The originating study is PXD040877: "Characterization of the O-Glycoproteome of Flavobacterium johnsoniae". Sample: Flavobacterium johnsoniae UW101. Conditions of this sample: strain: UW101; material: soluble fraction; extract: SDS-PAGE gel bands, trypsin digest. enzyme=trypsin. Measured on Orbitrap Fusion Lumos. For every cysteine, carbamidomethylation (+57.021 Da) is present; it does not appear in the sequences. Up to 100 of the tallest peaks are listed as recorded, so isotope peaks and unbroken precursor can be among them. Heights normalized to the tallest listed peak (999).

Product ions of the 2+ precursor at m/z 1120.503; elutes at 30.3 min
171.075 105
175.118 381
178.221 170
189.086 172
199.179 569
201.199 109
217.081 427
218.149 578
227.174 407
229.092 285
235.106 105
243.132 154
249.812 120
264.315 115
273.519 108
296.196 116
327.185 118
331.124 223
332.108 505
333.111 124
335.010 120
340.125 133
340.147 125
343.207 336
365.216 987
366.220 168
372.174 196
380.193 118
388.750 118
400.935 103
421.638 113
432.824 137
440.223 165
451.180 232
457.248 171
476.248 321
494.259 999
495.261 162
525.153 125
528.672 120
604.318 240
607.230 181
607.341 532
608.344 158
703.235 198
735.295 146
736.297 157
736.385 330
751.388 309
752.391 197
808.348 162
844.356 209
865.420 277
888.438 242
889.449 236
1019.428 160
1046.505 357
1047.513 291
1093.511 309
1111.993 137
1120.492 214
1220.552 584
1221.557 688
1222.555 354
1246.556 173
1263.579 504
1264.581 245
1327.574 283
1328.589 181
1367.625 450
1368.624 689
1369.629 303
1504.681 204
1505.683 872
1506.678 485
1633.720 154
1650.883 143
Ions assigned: 199.179 [a2], 218.149 [y2], 227.174 [b2], 296.196 [b3-H2O], 331.124 [internal SEN], 365.216 [y3], 366.220 [y3 iso1], 372.174 [internal EEI], 476.248 [y4-H2O], 494.259 [y4], 495.261 [y4 iso1], 607.341 [y5], 608.344 [y5 iso1], 736.385 [y6], 865.420 [y7], 1093.511 [y9], 1111.993 [prec-NH3^2], 1263.579 [y11-CH4SO], 1264.581 [y11-CH4SO iso1], 1327.574 [y11], 1505.683 [y13-CH4SO], 1506.678 [y13-CH4SO iso1]
Candidate: LLSENNNQSM(+15.99)NNEEIEFAK
Estimated confidence: 0.99
Calculated mass: 2239.0063 Da
Bond coverage: 9 of 18
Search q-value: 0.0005
Measured neutral mass: 2238.991 Da